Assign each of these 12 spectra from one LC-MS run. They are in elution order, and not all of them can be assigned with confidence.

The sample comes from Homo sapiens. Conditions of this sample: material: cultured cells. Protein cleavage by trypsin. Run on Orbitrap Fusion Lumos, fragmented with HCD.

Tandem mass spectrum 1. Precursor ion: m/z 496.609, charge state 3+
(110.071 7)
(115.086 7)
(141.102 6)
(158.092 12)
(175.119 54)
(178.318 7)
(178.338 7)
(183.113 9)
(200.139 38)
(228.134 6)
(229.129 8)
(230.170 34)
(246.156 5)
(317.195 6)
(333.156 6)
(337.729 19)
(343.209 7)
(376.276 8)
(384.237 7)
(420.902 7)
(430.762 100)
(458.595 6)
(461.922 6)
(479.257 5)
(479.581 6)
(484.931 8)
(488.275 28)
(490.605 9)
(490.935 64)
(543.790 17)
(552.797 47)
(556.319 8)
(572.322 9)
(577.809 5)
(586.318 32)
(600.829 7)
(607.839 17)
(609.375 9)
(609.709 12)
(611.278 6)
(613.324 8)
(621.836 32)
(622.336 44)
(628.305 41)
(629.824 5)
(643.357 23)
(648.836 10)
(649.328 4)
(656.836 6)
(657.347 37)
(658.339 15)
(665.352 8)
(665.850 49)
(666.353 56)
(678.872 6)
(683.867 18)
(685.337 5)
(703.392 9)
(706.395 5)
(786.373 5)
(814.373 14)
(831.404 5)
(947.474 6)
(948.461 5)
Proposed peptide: NLREDGEK(tmt)AAR
Certainty: very strong
Modified residues: a TMT 6/10/11-plex tag on K8; Calculated mass: 1486.8055 Da; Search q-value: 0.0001
Ion assignments:
m/z 158.092: y1-NH3
m/z 175.119: y1
m/z 200.139: a2
m/z 228.134: b2
m/z 229.129: y2-NH3
m/z 230.170: whole tag
m/z 246.156: y2
m/z 317.195: y3
m/z 337.729: y4^2
m/z 384.237: b3
m/z 420.902: y9^3
m/z 430.762: y6^2
m/z 458.595: y10^3
m/z 488.275: y7^2
m/z 490.605: parent-H2O^3
m/z 490.935: parent-NH3^3
m/z 543.790: y8-H2O^2
m/z 552.797: y8^2
m/z 577.809: b8-NH3^2
m/z 586.318: b8^2
m/z 611.278: b5-NH3
m/z 613.324: b9-NH3^2
m/z 621.836: b9^2
m/z 622.336: y9-NH3^2
m/z 628.305: b5
m/z 648.836: b10-NH3^2
m/z 657.347: b10^2
m/z 678.872: y10-NH3^2
m/z 786.373: a7
m/z 814.373: b7

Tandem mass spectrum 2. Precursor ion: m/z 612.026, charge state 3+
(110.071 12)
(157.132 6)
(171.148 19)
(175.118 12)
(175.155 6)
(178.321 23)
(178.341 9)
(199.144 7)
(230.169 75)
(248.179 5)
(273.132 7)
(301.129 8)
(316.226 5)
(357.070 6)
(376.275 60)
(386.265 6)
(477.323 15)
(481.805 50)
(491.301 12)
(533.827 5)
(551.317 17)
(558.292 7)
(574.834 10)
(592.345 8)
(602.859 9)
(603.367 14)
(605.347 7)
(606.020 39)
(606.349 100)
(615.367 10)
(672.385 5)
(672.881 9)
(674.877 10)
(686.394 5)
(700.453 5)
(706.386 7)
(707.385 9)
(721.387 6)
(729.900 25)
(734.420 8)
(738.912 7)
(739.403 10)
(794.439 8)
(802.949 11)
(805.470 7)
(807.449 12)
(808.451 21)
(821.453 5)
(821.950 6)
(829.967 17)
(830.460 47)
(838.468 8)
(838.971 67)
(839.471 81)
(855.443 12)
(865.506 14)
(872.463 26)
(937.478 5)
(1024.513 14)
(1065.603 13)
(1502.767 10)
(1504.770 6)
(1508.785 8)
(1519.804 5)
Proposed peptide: QK(tmt)AEADK(tmt)NDK(tmt)
Certainty: very strong
Modified residues: a TMT 6/10/11-plex tag on K2, a TMT 6/10/11-plex tag on K7 and a TMT 6/10/11-plex tag on K10; Calculated mass: 1833.0565 Da; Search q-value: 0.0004
Ion assignments:
m/z 230.169: whole tag
m/z 376.275: y1
m/z 481.805: y4^2
m/z 491.301: y2
m/z 574.834: y6^2
m/z 605.347: y3
m/z 606.020: parent-H2O^3
m/z 606.349: parent-NH3^3
m/z 615.367: b7^2
m/z 672.385: b8^2
m/z 672.881: b8^2 iso1
m/z 674.877: y8^2
m/z 686.394: b4
m/z 721.387: b9-NH3^2
m/z 729.900: b9^2
m/z 855.443: b6-NH3
m/z 872.463: b6

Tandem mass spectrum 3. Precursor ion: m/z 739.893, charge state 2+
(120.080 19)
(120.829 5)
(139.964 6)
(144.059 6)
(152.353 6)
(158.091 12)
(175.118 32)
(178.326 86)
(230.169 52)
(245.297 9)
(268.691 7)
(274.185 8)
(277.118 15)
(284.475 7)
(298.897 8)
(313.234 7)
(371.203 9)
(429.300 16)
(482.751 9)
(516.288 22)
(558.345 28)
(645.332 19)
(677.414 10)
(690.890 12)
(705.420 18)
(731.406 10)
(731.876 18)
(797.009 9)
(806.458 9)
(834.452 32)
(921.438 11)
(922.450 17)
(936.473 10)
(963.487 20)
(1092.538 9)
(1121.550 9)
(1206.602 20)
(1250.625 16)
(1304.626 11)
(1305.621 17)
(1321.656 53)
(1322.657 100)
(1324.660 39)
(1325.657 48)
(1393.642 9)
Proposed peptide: K(tmt)AEFEEQNVR
Certainty: moderate
Other possibilities: (tmt)-KAEFEEQNVR (very weak)
Positional isomers that this scan does not fully resolve.
Species: Homo sapiens
Ion assignments for the first candidate:
m/z 120.080: immonium F
m/z 158.091: y1-NH3
m/z 175.118: y1
m/z 230.169: whole tag
m/z 274.185: y2
m/z 371.203: y3-NH3
m/z 429.300: b2
m/z 516.288: y4
m/z 558.345: b3
m/z 645.332: y5
m/z 677.414: a4
m/z 705.420: b4
m/z 806.458: a5
m/z 834.452: b5
m/z 921.438: y7
m/z 963.487: b6

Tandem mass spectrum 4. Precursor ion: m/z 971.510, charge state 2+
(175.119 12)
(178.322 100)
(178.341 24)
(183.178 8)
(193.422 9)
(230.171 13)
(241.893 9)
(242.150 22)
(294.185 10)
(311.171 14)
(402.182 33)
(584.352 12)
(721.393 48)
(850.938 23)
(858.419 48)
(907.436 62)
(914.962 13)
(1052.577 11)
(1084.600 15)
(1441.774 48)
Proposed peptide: IQC(cam)VPK(tmt)EPHSFQSR
Certainty: strong
Modified residues: carbamidomethylation on C3 and a TMT 6/10/11-plex tag on K6; Calculated mass: 1941.0094 Da; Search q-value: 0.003; Species: Homo sapiens
Ion assignments:
m/z 175.119: y1
m/z 230.171: whole tag
m/z 242.150: b2
m/z 402.182: b3
m/z 721.393: y10^2
m/z 850.938: y12^2
m/z 858.419: y7
m/z 914.962: y13^2
m/z 1084.600: b7
m/z 1441.774: y10

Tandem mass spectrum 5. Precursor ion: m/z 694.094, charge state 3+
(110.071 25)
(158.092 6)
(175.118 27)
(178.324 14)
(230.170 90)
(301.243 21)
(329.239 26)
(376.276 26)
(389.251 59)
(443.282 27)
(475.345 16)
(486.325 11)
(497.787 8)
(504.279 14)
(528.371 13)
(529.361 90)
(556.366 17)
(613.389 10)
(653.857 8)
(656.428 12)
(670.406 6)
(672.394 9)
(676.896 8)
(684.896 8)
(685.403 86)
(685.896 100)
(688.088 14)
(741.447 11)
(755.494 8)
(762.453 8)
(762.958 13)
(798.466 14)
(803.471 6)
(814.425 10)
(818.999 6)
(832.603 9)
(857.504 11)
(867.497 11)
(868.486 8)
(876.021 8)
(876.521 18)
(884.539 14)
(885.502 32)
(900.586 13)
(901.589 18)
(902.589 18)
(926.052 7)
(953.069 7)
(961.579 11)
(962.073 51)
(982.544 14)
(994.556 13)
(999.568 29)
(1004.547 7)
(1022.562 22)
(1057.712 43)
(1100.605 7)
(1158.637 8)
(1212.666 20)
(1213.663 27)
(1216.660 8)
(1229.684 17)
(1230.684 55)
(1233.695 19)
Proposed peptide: (tmt)-VNIGQGSHPQK(tmt)VK(tmt) isolated at M+1
Certainty: very strong
Modified residues: a TMT 6/10/11-plex tag on the N-terminus, a TMT 6/10/11-plex tag on K11 and a TMT 6/10/11-plex tag on K13; Calculated mass: 2078.2569 Da; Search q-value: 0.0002; Species: Homo sapiens
Ion assignments:
m/z 110.071: immonium H
m/z 230.170: whole tag
m/z 301.243: a1
m/z 329.239: b1
m/z 376.276: y1
m/z 443.282: b2
m/z 475.345: y2
m/z 528.371: a3
m/z 529.361: y5^2
m/z 556.366: b3
m/z 613.389: b4
m/z 688.088: parent-NH3^3
m/z 741.447: b5
m/z 762.453: y10^2
m/z 762.958: y10^2 iso1
m/z 798.466: b6
m/z 818.999: y11^2
m/z 832.603: y3
m/z 857.504: a7
m/z 867.497: b7-H2O
m/z 876.021: y12^2
m/z 876.521: y12^2 iso1
m/z 885.502: b7
m/z 1004.547: b8-H2O
m/z 1022.562: b8
m/z 1057.712: y5

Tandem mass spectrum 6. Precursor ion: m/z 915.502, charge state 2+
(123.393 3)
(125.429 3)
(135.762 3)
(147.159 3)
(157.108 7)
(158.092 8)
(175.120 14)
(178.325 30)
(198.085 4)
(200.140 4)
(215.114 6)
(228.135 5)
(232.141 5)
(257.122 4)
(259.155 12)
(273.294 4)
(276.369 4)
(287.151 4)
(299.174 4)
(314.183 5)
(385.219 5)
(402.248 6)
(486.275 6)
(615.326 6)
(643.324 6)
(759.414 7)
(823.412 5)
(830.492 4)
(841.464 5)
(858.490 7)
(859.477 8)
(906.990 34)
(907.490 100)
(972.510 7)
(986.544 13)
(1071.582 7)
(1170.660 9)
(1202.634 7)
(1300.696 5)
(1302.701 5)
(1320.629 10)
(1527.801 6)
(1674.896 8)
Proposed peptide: RFVQEVVQSQQVAVGR
Certainty: strong
Modified residues: none; Calculated mass: 1828.9908 Da; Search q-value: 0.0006; Species: Homo sapiens
Ion assignments:
m/z 157.108: y1-H2O
m/z 158.092: y1-NH3
m/z 175.120: y1
m/z 215.114: y2-NH3
m/z 228.135: AVG internal
m/z 232.141: y2
m/z 287.151: b2-NH3
m/z 299.174: QVA internal
m/z 314.183: y3-NH3
m/z 385.219: y4-NH3
m/z 402.248: y4
m/z 643.324: b5-NH3
m/z 759.414: b6
m/z 830.492: a7
m/z 841.464: b7-NH3
m/z 858.490: b7
m/z 906.990: parent-NH3^2
m/z 972.510: y9
m/z 986.544: b8
m/z 1071.582: y10
m/z 1170.660: y11

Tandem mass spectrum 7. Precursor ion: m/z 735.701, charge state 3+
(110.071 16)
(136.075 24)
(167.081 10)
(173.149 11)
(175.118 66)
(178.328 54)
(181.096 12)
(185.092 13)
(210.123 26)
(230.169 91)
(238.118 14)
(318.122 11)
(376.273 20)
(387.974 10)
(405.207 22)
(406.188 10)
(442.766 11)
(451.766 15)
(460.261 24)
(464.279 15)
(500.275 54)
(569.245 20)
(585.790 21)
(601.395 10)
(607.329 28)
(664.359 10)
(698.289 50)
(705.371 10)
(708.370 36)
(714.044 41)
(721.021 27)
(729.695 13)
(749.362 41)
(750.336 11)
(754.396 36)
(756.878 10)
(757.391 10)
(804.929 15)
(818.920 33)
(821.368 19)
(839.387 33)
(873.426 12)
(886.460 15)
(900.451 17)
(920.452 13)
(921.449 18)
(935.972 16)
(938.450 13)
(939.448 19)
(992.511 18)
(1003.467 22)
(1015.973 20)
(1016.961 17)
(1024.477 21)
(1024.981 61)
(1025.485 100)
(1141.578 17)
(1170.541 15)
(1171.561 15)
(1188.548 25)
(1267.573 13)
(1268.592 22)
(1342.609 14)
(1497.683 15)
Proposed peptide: (tmt)-TEFTPTEK(tmt)DEYAC(cam)R
Certainty: very strong
Modified residues: a TMT 6/10/11-plex tag on the N-terminus, a TMT 6/10/11-plex tag on K8 and carbamidomethylation on C13; Calculated mass: 2204.0825 Da; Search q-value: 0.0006; Species: Homo sapiens
Ion assignments:
m/z 136.075: immonium Y
m/z 175.118: y1
m/z 230.169: whole tag
m/z 318.122: y2-NH3
m/z 406.188: y3
m/z 460.261: b2
m/z 569.245: y4
m/z 585.790: y7^2
m/z 607.329: b3
m/z 698.289: y5
m/z 708.370: b4
m/z 729.695: parent-H2O^3
m/z 749.362: y10^2
m/z 754.396: b9^2
m/z 818.920: b10^2
m/z 873.426: y12^2
m/z 900.451: b11^2
m/z 935.972: b12^2
m/z 1015.973: b13^2
m/z 1497.683: y10

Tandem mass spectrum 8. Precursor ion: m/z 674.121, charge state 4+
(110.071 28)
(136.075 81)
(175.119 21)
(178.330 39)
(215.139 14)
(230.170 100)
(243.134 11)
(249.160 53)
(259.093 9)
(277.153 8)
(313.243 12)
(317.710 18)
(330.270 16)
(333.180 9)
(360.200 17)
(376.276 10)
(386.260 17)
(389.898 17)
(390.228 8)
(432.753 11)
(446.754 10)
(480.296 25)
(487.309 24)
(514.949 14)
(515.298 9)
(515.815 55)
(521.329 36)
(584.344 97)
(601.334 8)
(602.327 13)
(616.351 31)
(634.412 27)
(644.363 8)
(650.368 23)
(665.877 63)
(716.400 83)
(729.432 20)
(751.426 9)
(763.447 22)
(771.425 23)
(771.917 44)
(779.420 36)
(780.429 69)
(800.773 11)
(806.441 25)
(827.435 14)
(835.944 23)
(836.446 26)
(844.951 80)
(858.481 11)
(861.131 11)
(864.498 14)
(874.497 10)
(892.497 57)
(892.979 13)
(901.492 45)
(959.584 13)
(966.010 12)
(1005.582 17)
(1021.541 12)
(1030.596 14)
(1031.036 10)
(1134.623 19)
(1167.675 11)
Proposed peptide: LYK(tmt)EELEQTYHAK(tmt)LENAR
Certainty: very strong
Modified residues: a TMT 6/10/11-plex tag on K3 and a TMT 6/10/11-plex tag on K13; Calculated mass: 2692.4590 Da; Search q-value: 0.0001; Species: Homo sapiens
Ion assignments:
m/z 110.071: immonium H
m/z 136.075: immonium Y
m/z 175.119: y1
m/z 215.139: EL-CO internal
m/z 230.170: whole tag
m/z 243.134: EL internal
m/z 249.160: a2
m/z 259.093: EE internal
m/z 277.153: b2
m/z 317.710: b3^2
m/z 360.200: y3
m/z 389.898: y8^3
m/z 446.754: b5^2
m/z 480.296: y6^2
m/z 487.309: K(tmt)E internal
m/z 515.815: y7^2
m/z 521.329: YK(tmt) internal
m/z 584.344: y8^2
m/z 601.334: y13^3
m/z 602.327: y5
m/z 616.351: K(tmt)EE internal
m/z 634.412: b3
m/z 650.368: YK(tmt)E internal
m/z 665.877: y9^2
m/z 716.400: y10^2
m/z 729.432: K(tmt)EEL internal
m/z 771.425: y11-H2O^2
m/z 771.917: y11-NH3^2
m/z 779.420: YK(tmt)EE internal
m/z 780.429: y11^2
m/z 806.441: y16^3
m/z 835.944: y12-H2O^2
m/z 836.446: y12-H2O^2 iso1
m/z 844.951: y12^2
m/z 864.498: a5
m/z 892.497: b5
m/z 892.979: y13-NH3^2
m/z 901.492: y13^2
m/z 959.584: y6
m/z 966.010: y14^2
m/z 1005.582: b6
m/z 1134.623: b7
m/z 1167.675: y8

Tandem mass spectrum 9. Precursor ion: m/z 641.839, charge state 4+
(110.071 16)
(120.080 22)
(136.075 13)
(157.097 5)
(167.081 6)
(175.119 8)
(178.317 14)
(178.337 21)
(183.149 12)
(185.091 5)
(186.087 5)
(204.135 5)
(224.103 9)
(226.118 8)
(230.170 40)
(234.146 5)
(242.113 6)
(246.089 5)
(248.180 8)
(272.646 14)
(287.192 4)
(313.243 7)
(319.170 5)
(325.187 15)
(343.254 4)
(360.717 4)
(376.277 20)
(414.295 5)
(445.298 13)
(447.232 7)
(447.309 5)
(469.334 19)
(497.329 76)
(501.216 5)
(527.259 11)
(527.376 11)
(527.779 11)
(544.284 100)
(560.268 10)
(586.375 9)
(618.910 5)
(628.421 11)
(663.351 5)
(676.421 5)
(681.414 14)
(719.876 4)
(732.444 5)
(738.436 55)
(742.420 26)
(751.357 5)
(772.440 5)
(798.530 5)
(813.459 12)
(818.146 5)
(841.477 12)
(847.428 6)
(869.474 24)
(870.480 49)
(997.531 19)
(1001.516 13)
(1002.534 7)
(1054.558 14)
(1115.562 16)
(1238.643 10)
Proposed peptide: (tmt)-GPIPSGMQGPSPINMGAVVPQGSR isolated at M+1
Certainty: very strong
Modified residues: a TMT 6/10/11-plex tag on the N-terminus; Calculated mass: 2562.3250 Da; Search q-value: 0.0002; Species: Homo sapiens
Ion assignments:
m/z 157.097: PS-CO internal
m/z 167.081: PS-H2O internal
m/z 175.119: y1
m/z 185.091: PS internal
m/z 186.087: QG internal
m/z 224.103: PSG-H2O internal
m/z 226.118: PQ internal
m/z 230.170: whole tag
m/z 242.113: PSG internal
m/z 246.089: NM internal
m/z 272.646: y5^2
m/z 287.192: b1
m/z 319.170: y3
m/z 325.187: PIN internal
m/z 447.232: y4
m/z 469.334: a3
m/z 497.329: b3
m/z 501.216: PSGMQ internal
m/z 527.259: y5-NH3
m/z 544.284: y5
m/z 663.351: y13^2
m/z 681.414: b5
m/z 738.436: b6
m/z 742.420: y7
m/z 813.459: y8
m/z 841.477: a7
m/z 869.474: b7
m/z 870.480: y9
m/z 997.531: b8
m/z 1001.516: y10
m/z 1054.558: b9
m/z 1115.562: y11
m/z 1238.643: b11

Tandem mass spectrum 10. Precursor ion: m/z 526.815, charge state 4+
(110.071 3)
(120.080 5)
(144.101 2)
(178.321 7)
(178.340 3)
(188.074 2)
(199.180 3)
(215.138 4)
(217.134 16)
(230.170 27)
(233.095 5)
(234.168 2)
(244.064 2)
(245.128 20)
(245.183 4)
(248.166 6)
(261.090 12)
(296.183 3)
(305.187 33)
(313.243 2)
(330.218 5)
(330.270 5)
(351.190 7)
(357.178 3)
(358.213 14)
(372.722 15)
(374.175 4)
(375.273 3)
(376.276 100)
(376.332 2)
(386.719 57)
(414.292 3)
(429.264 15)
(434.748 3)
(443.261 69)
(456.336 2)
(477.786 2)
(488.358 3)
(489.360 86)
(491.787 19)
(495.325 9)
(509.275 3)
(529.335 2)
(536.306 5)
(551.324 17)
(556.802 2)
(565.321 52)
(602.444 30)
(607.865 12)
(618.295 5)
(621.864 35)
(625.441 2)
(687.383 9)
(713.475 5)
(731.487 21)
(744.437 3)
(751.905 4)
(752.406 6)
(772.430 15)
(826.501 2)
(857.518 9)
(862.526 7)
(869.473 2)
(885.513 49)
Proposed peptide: (tmt)-KHNYLPFIMELLK(tmt)
Certainty: moderate
Other possibilities: K(tmt)HNYLPFIMELLK(tmt) (very weak)
Positional isomers that this scan does not fully resolve.
Species: Homo sapiens
Ion assignments for the first candidate:
m/z 110.071: immonium H
m/z 120.080: immonium F
m/z 217.134: PF-CO internal
m/z 230.170: whole tag
m/z 233.095: ME-CO internal
m/z 245.128: PF internal
m/z 245.183: y2^2
m/z 248.166: b2^2
m/z 261.090: ME internal
m/z 296.183: b3-H2O^2
m/z 305.187: b3^2
m/z 330.270: a1
m/z 358.213: LPF internal
m/z 374.175: IME internal
m/z 376.276: y1
m/z 386.719: b4^2
m/z 434.748: b5-NH3^2
m/z 443.261: b5^2
m/z 489.360: y2
m/z 491.787: b6^2
m/z 495.325: b2
m/z 556.802: b7-NH3^2
m/z 565.321: b7^2
m/z 602.444: y3
m/z 618.295: PFIME internal
m/z 621.864: b8^2
m/z 687.383: b9^2
m/z 713.475: y4-H2O
m/z 731.487: y4
m/z 744.437: a4
m/z 751.905: b10^2
m/z 752.406: b10^2 iso1
m/z 772.430: b4
m/z 857.518: a5
m/z 862.526: y5
m/z 885.513: b5

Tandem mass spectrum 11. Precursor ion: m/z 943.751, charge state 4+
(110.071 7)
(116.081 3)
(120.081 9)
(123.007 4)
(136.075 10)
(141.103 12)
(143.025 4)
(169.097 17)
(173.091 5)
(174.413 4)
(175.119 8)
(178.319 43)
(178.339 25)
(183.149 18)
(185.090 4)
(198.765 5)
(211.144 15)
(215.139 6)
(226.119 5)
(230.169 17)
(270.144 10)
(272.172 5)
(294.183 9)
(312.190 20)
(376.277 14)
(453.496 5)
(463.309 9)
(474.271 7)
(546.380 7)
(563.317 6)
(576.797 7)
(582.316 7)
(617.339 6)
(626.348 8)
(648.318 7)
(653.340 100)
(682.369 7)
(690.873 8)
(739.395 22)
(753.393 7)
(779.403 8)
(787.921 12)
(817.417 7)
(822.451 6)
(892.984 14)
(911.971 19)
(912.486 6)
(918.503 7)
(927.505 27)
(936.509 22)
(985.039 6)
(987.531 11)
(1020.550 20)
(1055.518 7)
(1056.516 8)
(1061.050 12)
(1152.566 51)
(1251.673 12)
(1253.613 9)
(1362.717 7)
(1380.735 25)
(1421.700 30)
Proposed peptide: ESQLAHIK(tmt)DEPPPLSPAPLTPATPSSLDPFFSR
Certainty: strong
Modified residues: a TMT 6/10/11-plex tag on K8; Calculated mass: 3770.9722 Da; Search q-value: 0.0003; Species: Homo sapiens
Ion assignments:
m/z 110.071: immonium H
m/z 120.081: immonium F
m/z 141.103: PA-CO internal
m/z 169.097: PA internal
m/z 173.091: AT internal
m/z 175.119: y1
m/z 183.149: PL-CO internal
m/z 185.090: SP internal
m/z 211.144: PL internal
m/z 215.139: LT internal
m/z 230.169: whole tag
m/z 270.144: TPA internal
m/z 294.183: PLT-H2O internal
m/z 312.190: PLT internal
m/z 563.317: PPLSPA internal
m/z 617.339: b9-H2O^2
m/z 626.348: b9^2
m/z 648.318: b6-H2O
m/z 653.340: y5
m/z 690.873: b10^2
m/z 739.395: b11^2
m/z 779.403: b7
m/z 787.921: b12^2
m/z 892.984: b14^2
m/z 927.505: b15-H2O^2
m/z 936.509: b15^2
m/z 985.039: b16^2
m/z 1020.550: b17^2
m/z 1055.518: y9
m/z 1056.516: y9 iso1
m/z 1152.566: y10
m/z 1251.673: b9
m/z 1253.613: y11
m/z 1362.717: b10-H2O
m/z 1380.735: b10
m/z 1421.700: y13

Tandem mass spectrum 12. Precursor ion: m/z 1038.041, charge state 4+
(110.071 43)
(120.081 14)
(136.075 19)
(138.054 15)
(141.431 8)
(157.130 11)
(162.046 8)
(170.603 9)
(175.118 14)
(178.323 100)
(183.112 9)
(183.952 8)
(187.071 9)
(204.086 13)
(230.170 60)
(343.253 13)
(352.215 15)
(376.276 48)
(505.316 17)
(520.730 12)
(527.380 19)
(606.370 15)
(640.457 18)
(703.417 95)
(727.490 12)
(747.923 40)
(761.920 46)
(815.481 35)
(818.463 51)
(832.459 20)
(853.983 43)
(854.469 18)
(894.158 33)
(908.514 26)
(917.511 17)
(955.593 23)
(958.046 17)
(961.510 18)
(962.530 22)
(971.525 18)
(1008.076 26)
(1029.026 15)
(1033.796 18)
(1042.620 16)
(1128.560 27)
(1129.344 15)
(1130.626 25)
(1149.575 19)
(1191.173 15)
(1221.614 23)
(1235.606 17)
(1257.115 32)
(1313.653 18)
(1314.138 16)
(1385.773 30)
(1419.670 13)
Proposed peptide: (tmt)-LIALSIDSVEDHLAWSK(tmt)DINAYNC(cam)EEPTEK(tmt) isolated at M+1
Certainty: very strong
Modified residues: a TMT 6/10/11-plex tag on the N-terminus, a TMT 6/10/11-plex tag on K17, carbamidomethylation on C24 and a TMT 6/10/11-plex tag on K30; Calculated mass: 4147.1392 Da; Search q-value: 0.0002; Species: Homo sapiens
Ion assignments:
m/z 110.071: immonium H
m/z 136.075: immonium Y
m/z 230.170: whole tag
m/z 343.253: b1
m/z 352.215: y4^2
m/z 376.276: y1
m/z 505.316: y2
m/z 527.380: b3
m/z 606.370: y3
m/z 640.457: b4
m/z 703.417: y4
m/z 727.490: b5
m/z 761.920: b12^2
m/z 818.463: b13^2
m/z 832.459: y5
m/z 853.983: b14^2
m/z 917.511: b21^3
m/z 955.593: b7
m/z 961.510: y6
m/z 1042.620: b8
m/z 1128.560: y15^2
m/z 1221.614: y16^2
m/z 1257.115: y17^2
m/z 1313.653: y18^2
m/z 1385.773: b11